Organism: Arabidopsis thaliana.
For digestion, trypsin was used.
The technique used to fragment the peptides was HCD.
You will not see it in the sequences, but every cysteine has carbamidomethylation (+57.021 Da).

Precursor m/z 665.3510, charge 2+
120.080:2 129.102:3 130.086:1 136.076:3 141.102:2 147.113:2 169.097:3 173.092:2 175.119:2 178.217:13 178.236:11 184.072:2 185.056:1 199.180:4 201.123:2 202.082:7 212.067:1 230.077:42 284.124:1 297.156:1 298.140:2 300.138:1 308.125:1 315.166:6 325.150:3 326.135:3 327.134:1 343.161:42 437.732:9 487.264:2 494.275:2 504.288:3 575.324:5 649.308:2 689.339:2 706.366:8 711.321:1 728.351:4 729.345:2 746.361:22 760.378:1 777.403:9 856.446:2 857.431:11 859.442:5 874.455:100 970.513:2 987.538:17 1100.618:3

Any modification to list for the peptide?
No.

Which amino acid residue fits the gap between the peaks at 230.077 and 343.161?
Measured gap 113.084 versus residue mass 113.084: a match to leucine or isoleucine (L/I).

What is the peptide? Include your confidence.
NDILPAMASNRK
Conf.: high, 99%

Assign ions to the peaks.
129.10 (y1-H2O), 130.09 (y1-NH3), 141.10 (int. PA-CO), 147.11 (y1), 169.10 (int. PA), 202.08 (a2), 212.07 (b2-H2O), 230.08 (b2), 300.14 (int. PAM), 315.17 (a3), 325.15 (b3-H2O), 326.14 (b3-NH3), 343.16 (b3), 437.73 (y8²⁺), 487.26 (y4-NH3), 494.28 (y9²⁺), 504.29 (y4), 575.32 (y5), 689.34 (y6-NH3), 706.37 (y6), 760.38 (y7-NH3), 777.40 (y7), 856.45 (y8-H2O), 857.43 (y8-NH3), 874.46 (y8), 970.51 (y9-NH3), 987.54 (y9), 1100.62 (y10)

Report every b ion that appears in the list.
b2 and b3.

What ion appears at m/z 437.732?
m/z 437.732 is identified as y8²⁺, representing the last 8 residues (PAMASNRK), charge 2+.

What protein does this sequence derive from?
Protein HIRA (HIRA, Q9LXN4), residues 915 to 926 (shared; other genes: 1).

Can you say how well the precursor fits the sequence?
Error +0.3 ppm vs. calculated m/z 665.3508.